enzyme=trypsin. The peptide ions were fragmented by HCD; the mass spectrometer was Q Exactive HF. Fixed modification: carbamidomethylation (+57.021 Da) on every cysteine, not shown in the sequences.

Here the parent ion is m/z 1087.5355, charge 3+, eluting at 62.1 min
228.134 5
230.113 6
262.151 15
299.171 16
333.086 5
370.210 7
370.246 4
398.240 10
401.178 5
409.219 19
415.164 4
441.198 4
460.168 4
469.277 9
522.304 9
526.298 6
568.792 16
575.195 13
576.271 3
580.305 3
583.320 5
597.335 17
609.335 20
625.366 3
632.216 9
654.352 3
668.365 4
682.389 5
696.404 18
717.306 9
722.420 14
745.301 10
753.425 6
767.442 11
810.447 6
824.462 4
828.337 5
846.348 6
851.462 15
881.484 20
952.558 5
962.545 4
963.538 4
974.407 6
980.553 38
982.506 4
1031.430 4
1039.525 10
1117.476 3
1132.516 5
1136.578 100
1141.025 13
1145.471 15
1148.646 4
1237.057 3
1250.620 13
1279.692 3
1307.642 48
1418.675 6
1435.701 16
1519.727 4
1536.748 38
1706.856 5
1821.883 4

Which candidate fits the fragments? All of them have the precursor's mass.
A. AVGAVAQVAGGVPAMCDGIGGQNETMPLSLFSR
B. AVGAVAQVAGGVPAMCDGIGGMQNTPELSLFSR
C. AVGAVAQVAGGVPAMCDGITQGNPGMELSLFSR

AVGAVAQVAGGVPAMCDGITQGNPGMELSLFSR, choice C.

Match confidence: 0.99
Ions assigned: y2 (262.15), y3 (409.22), y4 (522.30), y5 (609.34), y6 (722.42), y7 (851.46), y8 (982.51), y9 (1039.53), y10 (1136.58), y10²⁺ (568.79), y11 (1250.62), y12 (1307.64), y13 (1435.70), y14 (1536.75), y16 (1706.86), y17 (1821.88), y21²⁺ (1141.03), b3 (228.13), b4 (299.17), b5 (398.24), b6 (469.28), b7 (597.34), b8 (696.40), b9 (767.44), b10 (824.46), b11 (881.48), b12 (980.55), b14 (1148.65), b15 (1279.69), y13-NH3 (1418.68), y14-NH3 (1519.73), y21-NH3²⁺ (1132.52), b7-NH3 (580.31), b12-H2O (962.55), a5 (370.25), a12 (952.56), TQ internal (230.11), CDG internal (333.09), AVAQ internal (370.21), TQGN internal (401.18), PGME internal (415.16), PAMC internal (460.17), PAMCD internal (575.20), PAMCDG internal (632.22)